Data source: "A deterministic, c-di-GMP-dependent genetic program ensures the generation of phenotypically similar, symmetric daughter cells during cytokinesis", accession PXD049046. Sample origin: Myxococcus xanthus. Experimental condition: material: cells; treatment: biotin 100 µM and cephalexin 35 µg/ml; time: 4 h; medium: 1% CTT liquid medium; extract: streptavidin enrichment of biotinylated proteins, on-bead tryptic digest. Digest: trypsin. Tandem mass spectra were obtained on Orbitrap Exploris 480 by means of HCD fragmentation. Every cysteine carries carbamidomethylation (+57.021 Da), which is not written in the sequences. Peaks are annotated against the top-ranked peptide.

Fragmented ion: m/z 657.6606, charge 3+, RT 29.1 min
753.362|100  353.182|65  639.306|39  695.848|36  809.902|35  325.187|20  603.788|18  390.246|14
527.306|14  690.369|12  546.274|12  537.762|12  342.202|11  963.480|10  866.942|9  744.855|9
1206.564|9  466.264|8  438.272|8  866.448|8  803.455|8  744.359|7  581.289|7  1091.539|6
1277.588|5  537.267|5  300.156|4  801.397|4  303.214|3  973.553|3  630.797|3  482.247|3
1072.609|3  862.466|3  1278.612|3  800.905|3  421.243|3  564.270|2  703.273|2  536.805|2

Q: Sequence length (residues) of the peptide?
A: Residue count: 16.

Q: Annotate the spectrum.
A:
303.214	y_2 +KR
390.246	y_3 +S
527.306	y_4 +H
690.369	y_5 +Y
803.455	y_6 +L
963.480	y_7 +C
482.247	y_7++
1091.539	y_8 +Q
546.274	y_8++
1206.564	y_9 +D
603.788	y_9++
639.306	y_10++ +A
695.848	y_11++ +L
753.362	y_12++ +D
809.902	y_13++ +I
866.448	y_14++ +L
353.182	b_3 +(pyro)-QQL
466.264	b_4 +I
581.289	b_5 +D
537.267	y_8-H2O++
537.762	y_8-NH3++
630.797	y_10-NH3++
744.359	y_12-H2O++
744.855	y_12-NH3++
800.905	y_13-H2O++
801.397	y_13-NH3++
564.270	b_5-NH3
325.187	a_3
438.272	a_4
300.156	DLA internal
342.202	LID internal
866.942	y_14++ isotope

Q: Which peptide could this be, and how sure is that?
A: (pyro)-QQLIDLADQCLYHSKR [near certain, 99%]